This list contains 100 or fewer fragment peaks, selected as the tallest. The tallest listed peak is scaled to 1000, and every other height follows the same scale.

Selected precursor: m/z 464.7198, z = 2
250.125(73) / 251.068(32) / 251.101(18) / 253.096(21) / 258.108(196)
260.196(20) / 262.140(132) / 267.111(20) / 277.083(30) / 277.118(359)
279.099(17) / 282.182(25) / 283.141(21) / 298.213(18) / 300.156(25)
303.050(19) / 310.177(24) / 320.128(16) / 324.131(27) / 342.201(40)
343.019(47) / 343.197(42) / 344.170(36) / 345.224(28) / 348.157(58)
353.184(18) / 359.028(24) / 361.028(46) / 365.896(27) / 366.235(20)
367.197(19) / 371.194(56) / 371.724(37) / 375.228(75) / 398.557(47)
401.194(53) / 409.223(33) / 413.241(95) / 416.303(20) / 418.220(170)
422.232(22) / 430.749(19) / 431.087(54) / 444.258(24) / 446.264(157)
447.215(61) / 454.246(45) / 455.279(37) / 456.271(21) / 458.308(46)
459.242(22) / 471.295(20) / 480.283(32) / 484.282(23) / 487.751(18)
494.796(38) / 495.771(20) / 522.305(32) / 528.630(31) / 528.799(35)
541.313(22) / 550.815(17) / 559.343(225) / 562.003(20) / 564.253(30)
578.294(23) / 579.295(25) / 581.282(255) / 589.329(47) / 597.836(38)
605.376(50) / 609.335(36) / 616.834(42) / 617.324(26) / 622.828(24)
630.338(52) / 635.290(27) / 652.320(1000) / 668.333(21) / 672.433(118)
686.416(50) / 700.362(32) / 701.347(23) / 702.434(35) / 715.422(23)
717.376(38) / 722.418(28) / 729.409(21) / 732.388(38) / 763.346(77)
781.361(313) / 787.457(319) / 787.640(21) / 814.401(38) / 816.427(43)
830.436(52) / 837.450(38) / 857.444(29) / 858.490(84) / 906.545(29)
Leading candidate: FEAYGWR (0.95)
Formula: C45H57N11O11; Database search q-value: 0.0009; Residues the ladder does not order: G5-R7
Fragment annotation: y3 = 418.220, y4 = 581.282, y5 = 652.320, y6 = 781.361, b2 = 277.118, b3 = 348.157, y2-NH3 = 344.170, y3-NH3 = 401.194, y4-NH3 = 564.253, y5-NH3 = 635.290, y6-H2O = 763.346
Probably co-isolated: AADLIALDK/2 at m/z 465.27, with b3 = 258.108, y2 = 262.140, b4 = 371.194, y4 = 446.264, y5 = 559.343, y6 = 672.433, y7 = 787.457, y8 = 858.490

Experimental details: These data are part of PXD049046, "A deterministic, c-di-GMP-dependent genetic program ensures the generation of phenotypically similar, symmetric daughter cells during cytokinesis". Sample: Myxococcus xanthus. Experimental condition: material: cells; treatment: biotin 100 µM and cephalexin 35 µg/ml; time: 4 h; medium: 1% CTT liquid medium; extract: streptavidin enrichment of biotinylated proteins, on-bead tryptic digest. Digestion: trypsin. Instrument: Orbitrap Exploris 480 (fragmentation by HCD).